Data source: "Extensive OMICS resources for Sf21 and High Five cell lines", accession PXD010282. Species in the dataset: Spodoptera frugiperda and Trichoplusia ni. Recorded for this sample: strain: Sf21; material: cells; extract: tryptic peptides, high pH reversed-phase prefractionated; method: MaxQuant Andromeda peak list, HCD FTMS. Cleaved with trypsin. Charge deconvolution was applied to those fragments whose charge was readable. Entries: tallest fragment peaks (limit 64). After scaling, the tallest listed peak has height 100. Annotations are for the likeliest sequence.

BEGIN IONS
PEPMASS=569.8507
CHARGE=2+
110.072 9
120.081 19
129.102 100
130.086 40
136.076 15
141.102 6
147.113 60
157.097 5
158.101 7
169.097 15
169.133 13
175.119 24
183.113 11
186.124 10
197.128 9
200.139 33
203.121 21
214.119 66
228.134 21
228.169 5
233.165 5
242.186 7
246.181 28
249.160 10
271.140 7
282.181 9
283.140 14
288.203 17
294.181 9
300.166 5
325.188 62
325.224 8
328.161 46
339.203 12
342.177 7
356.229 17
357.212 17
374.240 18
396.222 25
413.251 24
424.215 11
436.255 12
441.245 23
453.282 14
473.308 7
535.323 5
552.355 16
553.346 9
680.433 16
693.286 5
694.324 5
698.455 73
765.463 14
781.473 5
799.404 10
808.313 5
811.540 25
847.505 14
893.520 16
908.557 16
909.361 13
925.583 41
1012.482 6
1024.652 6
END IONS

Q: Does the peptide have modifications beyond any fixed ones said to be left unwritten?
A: None to report.

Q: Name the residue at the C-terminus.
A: It is lysine (K).

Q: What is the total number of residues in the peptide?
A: Peptide length = 11 residues.

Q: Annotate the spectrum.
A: y1 147.113; y2 246.181; y3 374.240; y4 473.308; y6 698.455; y7 811.540; y8 925.583; y9 1024.652; b3 214.119; b4 328.161; b5 441.245; b8 765.463; b9 893.520; y1-H2O 129.102; y1-NH3 130.086; y2-H2O 228.169; y3-H2O 356.229; y3-NH3 357.212; y8-NH3 908.557; b5-NH3 424.215; b7-NH3^2 325.188; a3 186.124; a4 300.166; a5 413.251; internal GV 157.097; internal PV-CO 169.133; internal PV 197.128; internal NI-CO 200.139; internal NI 228.134; internal IK 242.186; internal GVN 271.140; internal KPV 325.224; internal NIKP 453.282

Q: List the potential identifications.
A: GGVNIKPVQVK
How sure: high

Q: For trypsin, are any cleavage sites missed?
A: None.

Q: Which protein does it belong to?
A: DNA topoisomerase 2 (LOC118272495, A0A2H1VFE3, Spodoptera frugiperda), residues 355 to 365 (other genes whose proteins hold it: 1).

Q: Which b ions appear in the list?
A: b3, b4, b5, b8 and b9.

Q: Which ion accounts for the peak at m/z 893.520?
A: Assignment for m/z 893.520: b9, i.e. the first 9 residues (GGVNIKPVQ), charge 1+.